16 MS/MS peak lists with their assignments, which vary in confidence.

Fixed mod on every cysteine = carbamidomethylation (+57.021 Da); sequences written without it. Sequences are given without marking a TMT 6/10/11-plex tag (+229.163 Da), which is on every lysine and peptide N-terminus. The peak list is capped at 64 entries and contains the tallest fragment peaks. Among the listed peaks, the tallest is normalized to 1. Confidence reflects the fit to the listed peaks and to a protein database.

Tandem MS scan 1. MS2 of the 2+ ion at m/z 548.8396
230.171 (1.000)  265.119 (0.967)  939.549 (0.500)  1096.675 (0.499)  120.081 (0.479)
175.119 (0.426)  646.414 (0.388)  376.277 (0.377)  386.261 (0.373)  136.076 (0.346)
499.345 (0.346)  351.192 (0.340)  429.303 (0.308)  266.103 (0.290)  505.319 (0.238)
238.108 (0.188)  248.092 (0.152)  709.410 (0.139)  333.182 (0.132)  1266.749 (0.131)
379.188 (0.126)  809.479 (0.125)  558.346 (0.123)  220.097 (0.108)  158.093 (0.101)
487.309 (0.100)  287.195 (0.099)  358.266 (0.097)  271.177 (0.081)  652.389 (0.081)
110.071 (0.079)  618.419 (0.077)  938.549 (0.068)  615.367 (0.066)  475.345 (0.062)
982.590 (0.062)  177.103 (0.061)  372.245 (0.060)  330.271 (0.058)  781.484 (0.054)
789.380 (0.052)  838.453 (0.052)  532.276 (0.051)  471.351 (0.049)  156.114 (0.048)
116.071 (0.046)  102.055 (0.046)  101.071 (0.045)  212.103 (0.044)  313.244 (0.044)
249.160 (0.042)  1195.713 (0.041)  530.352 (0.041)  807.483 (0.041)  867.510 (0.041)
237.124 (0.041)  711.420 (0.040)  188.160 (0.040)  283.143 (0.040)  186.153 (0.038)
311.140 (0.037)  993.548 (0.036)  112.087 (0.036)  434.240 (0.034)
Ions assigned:
ion	m/z
immonium R-NH3	112.09
immonium F	120.08
immonium Y	136.08
y(1)-NH3	158.09
y(1)	175.12
tag ion	230.17
y(2)-NH3	271.18
b(1)	287.20
a(2)	358.27
b(2)	386.26
y(3)-NH3	434.24
a(3)	471.35
b(3)	499.35
a(4)	618.42
b(4)	646.41
y(5)	711.42
a(5)	781.48
b(5)	809.48
precursor	1096.68
Rank 1: GVIFYLR
Chance of being right: 0.75

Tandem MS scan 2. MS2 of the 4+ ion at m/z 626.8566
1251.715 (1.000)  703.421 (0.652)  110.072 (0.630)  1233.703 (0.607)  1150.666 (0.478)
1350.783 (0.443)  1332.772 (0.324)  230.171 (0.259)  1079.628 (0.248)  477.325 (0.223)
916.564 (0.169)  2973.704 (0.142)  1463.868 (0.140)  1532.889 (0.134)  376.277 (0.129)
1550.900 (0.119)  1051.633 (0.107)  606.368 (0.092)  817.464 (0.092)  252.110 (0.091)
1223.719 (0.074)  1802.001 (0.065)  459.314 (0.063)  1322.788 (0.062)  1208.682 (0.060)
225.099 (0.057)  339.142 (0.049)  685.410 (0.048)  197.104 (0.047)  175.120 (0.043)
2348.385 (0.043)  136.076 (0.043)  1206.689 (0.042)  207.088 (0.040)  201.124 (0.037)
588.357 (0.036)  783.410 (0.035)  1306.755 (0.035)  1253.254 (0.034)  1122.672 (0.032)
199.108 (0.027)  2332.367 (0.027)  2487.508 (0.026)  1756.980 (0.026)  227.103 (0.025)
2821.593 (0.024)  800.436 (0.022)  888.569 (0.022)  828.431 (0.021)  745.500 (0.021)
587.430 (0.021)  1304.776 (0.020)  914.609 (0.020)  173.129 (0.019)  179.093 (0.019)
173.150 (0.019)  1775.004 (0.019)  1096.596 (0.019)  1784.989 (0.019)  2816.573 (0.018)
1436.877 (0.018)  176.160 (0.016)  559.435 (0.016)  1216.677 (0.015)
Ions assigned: none made
Rank 1: unidentified

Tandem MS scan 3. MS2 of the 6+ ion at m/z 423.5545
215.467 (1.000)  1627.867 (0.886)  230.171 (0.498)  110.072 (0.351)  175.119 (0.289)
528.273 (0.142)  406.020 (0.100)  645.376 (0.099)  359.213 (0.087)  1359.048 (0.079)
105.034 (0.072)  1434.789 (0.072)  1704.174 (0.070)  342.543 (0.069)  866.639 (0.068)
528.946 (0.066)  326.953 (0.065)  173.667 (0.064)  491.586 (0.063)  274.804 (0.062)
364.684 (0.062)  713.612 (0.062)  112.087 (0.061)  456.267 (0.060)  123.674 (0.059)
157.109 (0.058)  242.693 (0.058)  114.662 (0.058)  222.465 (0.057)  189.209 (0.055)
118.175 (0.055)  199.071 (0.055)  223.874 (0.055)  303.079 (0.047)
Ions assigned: none made
Rank 1: no reliable match

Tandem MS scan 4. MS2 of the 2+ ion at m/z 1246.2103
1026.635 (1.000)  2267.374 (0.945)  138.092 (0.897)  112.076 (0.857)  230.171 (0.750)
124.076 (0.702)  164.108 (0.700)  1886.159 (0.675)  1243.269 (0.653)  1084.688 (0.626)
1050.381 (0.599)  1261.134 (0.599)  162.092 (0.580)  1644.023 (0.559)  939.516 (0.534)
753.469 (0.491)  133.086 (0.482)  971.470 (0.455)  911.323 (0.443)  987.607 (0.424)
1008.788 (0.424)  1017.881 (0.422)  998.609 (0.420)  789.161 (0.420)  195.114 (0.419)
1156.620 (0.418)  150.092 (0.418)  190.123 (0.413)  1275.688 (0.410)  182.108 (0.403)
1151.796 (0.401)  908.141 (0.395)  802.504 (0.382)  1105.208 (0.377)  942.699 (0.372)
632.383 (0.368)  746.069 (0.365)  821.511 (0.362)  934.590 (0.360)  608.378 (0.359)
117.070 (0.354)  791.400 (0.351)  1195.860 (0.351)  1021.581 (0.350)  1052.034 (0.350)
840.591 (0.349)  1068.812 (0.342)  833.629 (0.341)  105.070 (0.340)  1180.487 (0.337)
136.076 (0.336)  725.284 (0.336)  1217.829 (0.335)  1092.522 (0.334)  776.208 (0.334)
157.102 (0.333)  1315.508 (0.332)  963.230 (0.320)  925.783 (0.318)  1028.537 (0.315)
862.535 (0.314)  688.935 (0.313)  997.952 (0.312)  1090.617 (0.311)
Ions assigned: none made
Rank 1: not identified

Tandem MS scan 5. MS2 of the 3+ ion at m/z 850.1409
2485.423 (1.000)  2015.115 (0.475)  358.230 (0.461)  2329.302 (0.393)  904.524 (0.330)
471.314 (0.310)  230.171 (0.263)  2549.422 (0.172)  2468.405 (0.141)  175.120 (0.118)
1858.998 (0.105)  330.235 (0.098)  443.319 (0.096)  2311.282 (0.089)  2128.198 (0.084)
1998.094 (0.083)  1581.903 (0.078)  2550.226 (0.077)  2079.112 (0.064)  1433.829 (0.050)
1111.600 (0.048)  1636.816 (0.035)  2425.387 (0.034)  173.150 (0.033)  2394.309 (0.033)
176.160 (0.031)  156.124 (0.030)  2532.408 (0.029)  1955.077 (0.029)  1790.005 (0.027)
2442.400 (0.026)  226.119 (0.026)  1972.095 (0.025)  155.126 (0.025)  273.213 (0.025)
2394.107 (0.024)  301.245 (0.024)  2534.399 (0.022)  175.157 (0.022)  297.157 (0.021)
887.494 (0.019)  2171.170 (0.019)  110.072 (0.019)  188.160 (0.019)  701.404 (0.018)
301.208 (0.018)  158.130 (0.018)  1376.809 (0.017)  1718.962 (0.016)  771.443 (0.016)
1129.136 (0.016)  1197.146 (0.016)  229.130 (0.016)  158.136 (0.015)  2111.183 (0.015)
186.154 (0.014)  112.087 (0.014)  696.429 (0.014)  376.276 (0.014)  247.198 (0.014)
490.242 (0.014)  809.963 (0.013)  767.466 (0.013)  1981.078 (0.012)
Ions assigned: none made
Rank 1: none found

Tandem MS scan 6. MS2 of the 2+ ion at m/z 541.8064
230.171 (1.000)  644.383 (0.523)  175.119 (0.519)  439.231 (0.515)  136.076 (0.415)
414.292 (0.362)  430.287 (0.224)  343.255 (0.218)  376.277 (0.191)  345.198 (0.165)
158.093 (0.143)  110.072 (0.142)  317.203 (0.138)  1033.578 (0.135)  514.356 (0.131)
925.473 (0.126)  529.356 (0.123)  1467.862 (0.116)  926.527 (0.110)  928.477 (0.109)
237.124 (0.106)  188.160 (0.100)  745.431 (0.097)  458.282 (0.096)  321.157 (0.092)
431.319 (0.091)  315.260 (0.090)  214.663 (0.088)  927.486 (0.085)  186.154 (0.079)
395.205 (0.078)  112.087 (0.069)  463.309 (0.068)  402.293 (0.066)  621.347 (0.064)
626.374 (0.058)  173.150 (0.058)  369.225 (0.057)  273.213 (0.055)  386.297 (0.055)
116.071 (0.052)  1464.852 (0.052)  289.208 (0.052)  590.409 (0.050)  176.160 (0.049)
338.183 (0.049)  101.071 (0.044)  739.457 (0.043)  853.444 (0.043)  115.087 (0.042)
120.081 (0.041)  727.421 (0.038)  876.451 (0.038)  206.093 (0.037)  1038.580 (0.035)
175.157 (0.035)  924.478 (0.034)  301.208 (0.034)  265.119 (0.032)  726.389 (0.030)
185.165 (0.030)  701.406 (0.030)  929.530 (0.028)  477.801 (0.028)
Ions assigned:
ion	m/z
immonium R-NH3	112.09
immonium Y	136.08
y(1)-NH3	158.09
y(1)	175.12
tag ion	230.17
a(1)	289.21
b(1)	317.20
y(2)-NH3	321.16
y(2)	338.18
a(2)	402.29
b(2)	430.29
y(3)	439.23
b(3)	529.36
b(4)-H2O	626.37
b(4)	644.38
b(5)-H2O	727.42
b(5)	745.43
Rank 1: SLVDTYR
Chance of being right: 0.85
Modifications: only the fixed ones | Bond coverage: 6 of 6 | Protein match: Nuclear factor NF-kappa-B p100 subunit (NFKB2, Q00653)

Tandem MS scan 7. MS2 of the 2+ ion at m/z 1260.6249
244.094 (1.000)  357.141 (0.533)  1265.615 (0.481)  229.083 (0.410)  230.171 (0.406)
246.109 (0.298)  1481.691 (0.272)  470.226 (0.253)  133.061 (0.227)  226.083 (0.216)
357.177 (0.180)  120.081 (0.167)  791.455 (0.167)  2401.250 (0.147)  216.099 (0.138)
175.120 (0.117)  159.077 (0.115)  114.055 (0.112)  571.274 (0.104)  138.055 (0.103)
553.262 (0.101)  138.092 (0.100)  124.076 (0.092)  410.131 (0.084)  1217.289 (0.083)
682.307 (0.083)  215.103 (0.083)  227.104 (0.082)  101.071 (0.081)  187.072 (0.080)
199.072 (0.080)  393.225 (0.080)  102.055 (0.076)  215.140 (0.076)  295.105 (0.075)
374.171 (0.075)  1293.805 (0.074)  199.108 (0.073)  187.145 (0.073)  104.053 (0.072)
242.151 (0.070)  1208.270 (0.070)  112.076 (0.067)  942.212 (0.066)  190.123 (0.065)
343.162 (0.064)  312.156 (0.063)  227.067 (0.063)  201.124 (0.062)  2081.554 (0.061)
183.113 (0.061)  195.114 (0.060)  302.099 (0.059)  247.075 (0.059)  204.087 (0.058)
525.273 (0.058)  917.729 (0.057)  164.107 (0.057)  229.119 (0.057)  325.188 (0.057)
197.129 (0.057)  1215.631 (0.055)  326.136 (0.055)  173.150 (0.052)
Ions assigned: none made
Rank 1: unknown

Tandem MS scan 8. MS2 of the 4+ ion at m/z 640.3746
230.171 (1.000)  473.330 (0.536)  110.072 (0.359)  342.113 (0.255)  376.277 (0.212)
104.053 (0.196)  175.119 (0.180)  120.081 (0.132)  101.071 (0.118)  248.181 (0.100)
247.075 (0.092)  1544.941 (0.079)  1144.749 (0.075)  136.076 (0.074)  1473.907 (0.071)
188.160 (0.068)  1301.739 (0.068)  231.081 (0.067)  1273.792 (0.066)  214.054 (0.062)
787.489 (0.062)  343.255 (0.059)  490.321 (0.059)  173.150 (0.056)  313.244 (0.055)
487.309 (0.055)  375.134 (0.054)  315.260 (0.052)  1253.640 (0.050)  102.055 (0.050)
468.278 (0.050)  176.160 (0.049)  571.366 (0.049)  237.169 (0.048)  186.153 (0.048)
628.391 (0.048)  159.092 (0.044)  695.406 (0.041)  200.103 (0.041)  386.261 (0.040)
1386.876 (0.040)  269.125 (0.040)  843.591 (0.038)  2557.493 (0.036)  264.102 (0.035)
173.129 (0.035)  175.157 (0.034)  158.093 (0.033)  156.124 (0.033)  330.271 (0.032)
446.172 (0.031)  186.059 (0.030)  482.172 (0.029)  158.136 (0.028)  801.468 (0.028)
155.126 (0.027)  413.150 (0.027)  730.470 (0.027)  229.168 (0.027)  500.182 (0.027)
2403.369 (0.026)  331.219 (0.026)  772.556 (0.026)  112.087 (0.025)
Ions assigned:
ion	m/z
immonium Q	101.07
immonium E	102.06
immonium R-NH3	112.09
y(1)-NH3	158.09
y(1)	175.12
tag ion	230.17
a(1)	315.26
b(1)	343.26
b(3)	571.37
b(7)	1301.74
Rank 1: ILDKEEDEQLQNLKR
Chance of being right: 0.65

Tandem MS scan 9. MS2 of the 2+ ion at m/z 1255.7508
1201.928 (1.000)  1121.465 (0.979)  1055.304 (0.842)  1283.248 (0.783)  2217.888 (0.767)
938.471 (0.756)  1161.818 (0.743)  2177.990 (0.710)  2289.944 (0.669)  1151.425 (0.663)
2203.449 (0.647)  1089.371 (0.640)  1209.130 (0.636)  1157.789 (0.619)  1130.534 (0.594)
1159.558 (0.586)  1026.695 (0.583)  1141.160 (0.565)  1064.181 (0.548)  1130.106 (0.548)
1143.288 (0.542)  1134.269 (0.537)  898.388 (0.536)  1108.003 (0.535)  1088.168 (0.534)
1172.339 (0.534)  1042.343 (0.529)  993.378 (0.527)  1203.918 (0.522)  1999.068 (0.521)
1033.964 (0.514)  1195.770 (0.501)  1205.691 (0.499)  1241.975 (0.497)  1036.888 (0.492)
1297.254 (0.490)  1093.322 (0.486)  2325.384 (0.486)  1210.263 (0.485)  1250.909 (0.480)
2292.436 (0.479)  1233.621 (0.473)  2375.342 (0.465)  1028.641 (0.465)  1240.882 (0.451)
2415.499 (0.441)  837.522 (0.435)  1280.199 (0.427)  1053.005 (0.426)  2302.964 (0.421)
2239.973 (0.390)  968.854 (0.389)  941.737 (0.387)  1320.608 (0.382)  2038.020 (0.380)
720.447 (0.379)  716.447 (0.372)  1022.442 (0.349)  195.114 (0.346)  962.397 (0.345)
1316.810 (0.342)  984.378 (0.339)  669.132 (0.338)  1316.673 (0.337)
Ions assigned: none made
Rank 1: not identified

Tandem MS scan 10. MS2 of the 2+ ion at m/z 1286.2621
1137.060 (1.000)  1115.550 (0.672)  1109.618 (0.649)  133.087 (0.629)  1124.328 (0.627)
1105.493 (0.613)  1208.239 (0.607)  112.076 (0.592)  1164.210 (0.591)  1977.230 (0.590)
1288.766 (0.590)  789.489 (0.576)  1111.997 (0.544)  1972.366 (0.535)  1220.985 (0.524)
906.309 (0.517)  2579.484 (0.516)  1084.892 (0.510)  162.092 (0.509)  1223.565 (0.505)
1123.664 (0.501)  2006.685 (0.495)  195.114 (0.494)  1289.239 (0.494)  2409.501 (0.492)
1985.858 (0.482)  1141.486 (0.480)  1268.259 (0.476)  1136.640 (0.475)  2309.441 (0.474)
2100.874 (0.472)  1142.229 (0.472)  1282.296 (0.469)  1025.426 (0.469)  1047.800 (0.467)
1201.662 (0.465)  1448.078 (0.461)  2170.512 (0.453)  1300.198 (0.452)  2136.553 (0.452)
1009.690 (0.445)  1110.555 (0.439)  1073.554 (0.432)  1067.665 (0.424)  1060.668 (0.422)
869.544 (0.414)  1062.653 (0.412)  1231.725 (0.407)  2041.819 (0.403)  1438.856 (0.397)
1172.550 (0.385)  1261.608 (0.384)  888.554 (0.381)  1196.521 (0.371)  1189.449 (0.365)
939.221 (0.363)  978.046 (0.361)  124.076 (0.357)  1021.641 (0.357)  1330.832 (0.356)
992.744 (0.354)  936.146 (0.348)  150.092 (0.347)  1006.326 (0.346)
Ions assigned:
ion	m/z
y(5)	789.49
y(6)	888.55
Rank 1: EFHKWIERVVGWLGK
Chance of being right: 0.60

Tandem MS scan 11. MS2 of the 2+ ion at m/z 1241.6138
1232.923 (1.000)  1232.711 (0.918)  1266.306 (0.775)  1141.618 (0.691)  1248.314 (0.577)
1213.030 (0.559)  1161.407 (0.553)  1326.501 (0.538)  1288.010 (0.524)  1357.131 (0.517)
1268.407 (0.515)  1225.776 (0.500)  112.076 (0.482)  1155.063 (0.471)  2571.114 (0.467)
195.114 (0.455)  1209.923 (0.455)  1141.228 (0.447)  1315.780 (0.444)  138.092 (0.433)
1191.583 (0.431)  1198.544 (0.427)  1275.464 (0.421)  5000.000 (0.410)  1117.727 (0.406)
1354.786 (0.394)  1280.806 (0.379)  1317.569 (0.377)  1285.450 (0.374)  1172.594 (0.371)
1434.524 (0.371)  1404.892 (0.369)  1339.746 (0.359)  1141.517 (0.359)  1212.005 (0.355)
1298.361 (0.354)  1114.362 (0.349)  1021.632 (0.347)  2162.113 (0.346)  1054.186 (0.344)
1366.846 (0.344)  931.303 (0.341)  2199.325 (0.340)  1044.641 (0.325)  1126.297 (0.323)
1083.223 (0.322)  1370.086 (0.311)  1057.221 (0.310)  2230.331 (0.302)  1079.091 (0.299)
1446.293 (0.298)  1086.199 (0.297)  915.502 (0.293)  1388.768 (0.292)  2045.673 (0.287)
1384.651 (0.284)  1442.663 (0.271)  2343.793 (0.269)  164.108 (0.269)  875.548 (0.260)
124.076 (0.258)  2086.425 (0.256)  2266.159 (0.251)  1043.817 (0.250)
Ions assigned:
ion	m/z
b(8)	1141.62
y(12)	1442.66
Rank 1: M(+15.99)VVRGDHTYAECCLTVVAR
Chance of being right: 0.60

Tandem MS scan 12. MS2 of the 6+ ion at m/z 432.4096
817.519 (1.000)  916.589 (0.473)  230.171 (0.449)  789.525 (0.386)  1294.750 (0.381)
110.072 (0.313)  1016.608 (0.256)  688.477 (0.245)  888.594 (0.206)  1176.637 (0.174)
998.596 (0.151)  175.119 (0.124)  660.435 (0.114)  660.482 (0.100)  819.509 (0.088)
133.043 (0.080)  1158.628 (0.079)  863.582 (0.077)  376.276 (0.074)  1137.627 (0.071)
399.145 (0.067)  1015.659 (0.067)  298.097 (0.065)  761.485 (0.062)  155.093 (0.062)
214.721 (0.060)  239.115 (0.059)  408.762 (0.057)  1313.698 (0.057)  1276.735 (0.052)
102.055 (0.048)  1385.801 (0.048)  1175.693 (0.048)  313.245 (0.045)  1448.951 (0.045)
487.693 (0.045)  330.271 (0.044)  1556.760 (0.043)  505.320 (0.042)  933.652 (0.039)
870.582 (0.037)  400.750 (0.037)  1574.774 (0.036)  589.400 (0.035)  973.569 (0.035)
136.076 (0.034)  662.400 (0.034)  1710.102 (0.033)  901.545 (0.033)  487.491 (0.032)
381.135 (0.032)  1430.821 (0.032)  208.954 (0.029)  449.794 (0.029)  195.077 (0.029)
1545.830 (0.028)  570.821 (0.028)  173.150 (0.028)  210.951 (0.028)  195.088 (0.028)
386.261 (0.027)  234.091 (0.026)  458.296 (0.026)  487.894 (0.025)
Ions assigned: none made
Rank 1: no peptide assigned

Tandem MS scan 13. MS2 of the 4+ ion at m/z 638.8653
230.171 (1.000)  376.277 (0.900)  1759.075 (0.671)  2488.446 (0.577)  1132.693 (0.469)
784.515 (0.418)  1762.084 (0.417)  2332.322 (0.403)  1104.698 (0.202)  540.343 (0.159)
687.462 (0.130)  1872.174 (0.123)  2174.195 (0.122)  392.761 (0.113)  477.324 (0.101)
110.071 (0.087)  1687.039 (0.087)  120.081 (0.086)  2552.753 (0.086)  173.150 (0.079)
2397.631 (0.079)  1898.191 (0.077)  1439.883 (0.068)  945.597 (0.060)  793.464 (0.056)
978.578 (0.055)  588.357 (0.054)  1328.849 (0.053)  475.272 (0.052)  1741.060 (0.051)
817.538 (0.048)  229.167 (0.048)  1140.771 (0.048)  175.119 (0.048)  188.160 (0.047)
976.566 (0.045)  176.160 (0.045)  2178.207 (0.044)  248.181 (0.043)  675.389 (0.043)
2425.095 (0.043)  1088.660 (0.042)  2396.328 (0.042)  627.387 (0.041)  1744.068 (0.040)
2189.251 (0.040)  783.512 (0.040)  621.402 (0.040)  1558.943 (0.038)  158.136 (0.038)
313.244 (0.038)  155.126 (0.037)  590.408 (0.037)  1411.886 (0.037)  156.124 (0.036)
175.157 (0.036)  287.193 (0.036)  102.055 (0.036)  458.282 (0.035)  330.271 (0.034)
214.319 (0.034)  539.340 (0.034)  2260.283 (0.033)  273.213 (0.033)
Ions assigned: none made
Rank 1: not identified

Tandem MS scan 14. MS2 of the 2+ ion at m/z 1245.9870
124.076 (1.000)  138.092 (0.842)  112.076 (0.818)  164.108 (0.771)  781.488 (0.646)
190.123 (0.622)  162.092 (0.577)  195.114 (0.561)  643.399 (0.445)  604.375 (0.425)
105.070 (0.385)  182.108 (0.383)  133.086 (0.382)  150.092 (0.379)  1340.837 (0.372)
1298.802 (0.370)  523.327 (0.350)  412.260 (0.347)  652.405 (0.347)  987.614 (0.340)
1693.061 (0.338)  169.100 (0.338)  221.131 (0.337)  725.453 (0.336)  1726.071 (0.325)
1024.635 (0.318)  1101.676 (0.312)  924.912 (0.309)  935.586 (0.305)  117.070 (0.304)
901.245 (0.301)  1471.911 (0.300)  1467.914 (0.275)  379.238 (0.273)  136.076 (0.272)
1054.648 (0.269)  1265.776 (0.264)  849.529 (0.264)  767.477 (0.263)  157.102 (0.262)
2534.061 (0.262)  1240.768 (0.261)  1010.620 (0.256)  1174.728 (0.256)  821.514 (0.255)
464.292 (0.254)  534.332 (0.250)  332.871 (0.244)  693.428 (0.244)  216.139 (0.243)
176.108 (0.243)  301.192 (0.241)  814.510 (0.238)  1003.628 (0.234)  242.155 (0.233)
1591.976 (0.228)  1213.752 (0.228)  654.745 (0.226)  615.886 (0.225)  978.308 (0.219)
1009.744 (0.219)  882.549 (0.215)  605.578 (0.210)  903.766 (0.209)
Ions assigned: none made
Rank 1: none found

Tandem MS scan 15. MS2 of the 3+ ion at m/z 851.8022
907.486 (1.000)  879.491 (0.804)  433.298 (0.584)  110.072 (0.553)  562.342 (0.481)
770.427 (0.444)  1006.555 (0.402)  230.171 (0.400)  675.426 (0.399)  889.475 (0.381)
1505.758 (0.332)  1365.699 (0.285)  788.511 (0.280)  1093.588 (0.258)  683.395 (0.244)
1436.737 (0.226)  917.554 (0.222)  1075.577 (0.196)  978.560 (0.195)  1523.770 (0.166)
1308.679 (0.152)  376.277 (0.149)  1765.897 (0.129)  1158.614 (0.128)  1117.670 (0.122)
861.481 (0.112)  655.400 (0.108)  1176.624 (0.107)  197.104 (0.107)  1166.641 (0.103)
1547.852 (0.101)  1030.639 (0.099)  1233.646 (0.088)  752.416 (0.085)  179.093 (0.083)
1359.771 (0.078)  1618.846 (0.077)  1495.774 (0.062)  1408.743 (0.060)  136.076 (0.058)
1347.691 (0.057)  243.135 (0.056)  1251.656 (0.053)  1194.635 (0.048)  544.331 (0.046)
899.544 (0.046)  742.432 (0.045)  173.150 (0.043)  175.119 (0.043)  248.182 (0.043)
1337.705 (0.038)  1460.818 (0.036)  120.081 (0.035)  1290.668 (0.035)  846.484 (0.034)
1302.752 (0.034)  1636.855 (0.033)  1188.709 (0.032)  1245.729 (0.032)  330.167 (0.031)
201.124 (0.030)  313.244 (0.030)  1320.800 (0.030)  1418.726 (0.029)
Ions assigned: none made
Rank 1: no confident match

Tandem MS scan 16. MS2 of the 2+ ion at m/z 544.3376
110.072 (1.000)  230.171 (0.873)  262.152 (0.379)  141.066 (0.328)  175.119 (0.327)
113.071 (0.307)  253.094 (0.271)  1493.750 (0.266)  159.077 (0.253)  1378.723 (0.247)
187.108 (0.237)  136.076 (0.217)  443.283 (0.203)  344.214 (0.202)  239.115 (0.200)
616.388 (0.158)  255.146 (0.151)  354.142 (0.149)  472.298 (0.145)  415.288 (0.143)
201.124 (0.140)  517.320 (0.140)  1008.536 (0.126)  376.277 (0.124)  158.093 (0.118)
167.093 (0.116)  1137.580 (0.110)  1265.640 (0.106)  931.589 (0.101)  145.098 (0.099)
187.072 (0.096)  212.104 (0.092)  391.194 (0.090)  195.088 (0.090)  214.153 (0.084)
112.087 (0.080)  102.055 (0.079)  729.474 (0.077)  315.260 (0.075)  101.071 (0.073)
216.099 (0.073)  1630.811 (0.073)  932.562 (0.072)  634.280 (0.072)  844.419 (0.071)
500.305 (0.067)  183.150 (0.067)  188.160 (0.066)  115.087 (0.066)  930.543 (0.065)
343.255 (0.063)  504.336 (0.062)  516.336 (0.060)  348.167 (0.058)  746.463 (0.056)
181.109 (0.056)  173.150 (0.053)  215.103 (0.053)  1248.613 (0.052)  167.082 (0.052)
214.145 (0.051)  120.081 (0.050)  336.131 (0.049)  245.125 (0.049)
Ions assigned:
ion	m/z
immonium R-NH3	112.09
y(1)-NH3	158.09
y(1)	175.12
tag ion	230.17
y(2)-NH3	255.15
b(3)	517.32
b(4)	616.39
b(5)	729.47
Rank 1: SLSVLSPR
Chance of being right: 0.70

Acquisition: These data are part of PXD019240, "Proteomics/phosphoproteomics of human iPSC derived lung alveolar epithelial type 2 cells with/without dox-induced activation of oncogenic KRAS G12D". The sample material stems from Homo sapiens. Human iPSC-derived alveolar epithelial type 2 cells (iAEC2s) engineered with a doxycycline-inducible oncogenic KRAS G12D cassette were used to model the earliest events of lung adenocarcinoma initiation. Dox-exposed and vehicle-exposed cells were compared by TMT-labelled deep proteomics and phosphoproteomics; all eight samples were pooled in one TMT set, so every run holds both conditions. The peptides result from digestion with trypsin. Instrument used: Q Exactive HF-X. Where isotope peaks gave a fragment's charge, it was converted to its singly charged m/z.